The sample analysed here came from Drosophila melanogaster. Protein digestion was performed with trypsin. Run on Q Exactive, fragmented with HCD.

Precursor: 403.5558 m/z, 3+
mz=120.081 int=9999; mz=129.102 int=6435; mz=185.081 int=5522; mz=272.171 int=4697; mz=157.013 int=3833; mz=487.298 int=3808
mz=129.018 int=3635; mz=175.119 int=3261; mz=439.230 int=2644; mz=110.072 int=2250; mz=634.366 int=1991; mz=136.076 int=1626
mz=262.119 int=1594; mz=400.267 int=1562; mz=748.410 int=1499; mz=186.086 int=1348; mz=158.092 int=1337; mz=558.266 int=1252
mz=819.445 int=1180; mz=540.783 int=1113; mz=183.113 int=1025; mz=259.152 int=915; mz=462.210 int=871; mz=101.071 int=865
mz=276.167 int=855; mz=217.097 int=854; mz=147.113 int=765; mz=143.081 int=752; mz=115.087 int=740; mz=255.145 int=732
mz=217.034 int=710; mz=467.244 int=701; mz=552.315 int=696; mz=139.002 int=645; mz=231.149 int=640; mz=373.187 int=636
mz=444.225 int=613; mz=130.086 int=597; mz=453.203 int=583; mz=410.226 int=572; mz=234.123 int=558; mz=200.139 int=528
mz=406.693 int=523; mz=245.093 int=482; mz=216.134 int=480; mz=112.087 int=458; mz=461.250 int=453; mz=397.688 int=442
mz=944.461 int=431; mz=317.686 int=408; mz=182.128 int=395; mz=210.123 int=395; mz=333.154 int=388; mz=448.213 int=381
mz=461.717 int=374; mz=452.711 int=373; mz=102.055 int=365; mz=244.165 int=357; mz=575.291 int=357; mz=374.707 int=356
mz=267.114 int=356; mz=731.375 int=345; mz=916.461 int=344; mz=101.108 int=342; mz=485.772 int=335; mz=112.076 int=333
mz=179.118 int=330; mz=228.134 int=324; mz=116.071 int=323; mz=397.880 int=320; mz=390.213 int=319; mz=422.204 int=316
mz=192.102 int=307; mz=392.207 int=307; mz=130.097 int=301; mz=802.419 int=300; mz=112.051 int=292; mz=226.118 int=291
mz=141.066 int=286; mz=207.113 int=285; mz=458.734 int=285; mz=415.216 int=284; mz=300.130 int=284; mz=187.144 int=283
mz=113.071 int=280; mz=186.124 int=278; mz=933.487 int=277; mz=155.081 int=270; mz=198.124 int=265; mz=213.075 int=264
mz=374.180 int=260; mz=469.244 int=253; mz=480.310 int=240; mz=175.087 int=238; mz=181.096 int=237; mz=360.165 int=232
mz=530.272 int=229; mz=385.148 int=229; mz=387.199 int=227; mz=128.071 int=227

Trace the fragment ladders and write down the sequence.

The neutral mass calculated from the precursor m/z 403.5558 and charge 3+ is 1207.646 Da.

The y ions, taken from the C-terminus, build up from water plus a proton (19.018):
y1 175.119: +156.101 = R
y2 272.171: +97.052 = P
y3 400.267: +128.096 = K
y4 487.298: +87.031 = S
y5 634.366: +147.068 = F
y6 748.410: +114.044 = N
y7 819.445: +71.035 = A
y8 933.487: +114.042 = N
Interval from the last y ion to the full peptide (MH+): 275.17 = a mass that would fit F + K

b-ion ladder, read starting at the N-terminus, from a single proton (1.007):
b2 276.167: +275.160 = a mass that would fit F + K
b3 390.213: +114.046 = N
b4 461.250: +71.037 = A
b5 575.291: +114.041 = N

Putting the steps together: <275.160>NANFSKPR. This is not a full sequence.

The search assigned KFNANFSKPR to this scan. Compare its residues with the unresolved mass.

275.160 = KF (calculated 275.163)
Total: 1207.646 Da calculated, 1207.646 Da from the precursor.

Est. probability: 0.99
Fragment assignments: 101.11 -> a1, 112.09 -> imm. R-17, 120.08 -> imm. F, 158.09 -> y1-17, 175.12 -> y1, 186.09 -> internal-NA, 198.12 -> internal-SK-18, 216.13 -> internal-SK, 234.12 -> internal-FN-28, 255.15 -> y2-17, 262.12 -> internal-FN, 272.17 -> y2, 276.17 -> b2, 300.13 -> internal-NAN, 317.69 -> y5^2+, 333.15 -> internal-FNA, 373.19 -> b3-17, 374.71 -> y6^2+, 390.21 -> b3, 397.88 -> precursor-17^3+, 400.27 -> y3, 410.23 -> y7^2+, 444.23 -> b4-17, 458.73 -> y8-17^2+, 461.25 -> b4, 467.24 -> y8^2+, 469.24 -> b8^2+, 487.30 -> y4, 540.78 -> y9^2+, 558.27 -> b5-17, 575.29 -> b5, 634.37 -> y5, 731.38 -> y6-17, 748.41 -> y6, 802.42 -> y7-17, 819.45 -> y7, 916.46 -> y8-17, 933.49 -> y8